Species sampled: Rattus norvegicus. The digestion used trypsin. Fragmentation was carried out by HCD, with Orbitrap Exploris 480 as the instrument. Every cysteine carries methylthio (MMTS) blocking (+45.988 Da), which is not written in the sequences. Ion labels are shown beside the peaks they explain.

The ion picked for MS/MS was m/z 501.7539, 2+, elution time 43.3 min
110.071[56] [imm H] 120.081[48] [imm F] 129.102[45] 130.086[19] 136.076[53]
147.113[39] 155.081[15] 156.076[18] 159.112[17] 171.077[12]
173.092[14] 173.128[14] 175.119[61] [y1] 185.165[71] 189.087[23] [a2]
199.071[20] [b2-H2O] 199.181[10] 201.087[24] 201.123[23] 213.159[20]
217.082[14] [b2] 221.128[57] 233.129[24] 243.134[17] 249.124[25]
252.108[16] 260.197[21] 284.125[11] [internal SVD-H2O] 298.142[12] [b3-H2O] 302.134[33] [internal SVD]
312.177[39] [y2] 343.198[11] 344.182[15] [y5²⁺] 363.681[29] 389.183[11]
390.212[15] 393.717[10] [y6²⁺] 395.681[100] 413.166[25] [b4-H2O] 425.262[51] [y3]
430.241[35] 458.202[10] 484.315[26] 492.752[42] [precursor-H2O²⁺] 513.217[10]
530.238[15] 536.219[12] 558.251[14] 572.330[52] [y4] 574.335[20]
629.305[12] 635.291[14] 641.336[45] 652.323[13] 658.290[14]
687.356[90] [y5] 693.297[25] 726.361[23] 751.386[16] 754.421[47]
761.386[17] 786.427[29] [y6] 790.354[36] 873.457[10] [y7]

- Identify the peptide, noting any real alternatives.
  ESVDFLHR (high)

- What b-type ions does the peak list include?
  b2.

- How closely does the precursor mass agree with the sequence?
  Theoretical m/z = 501.7538, thus error = +0.2 ppm.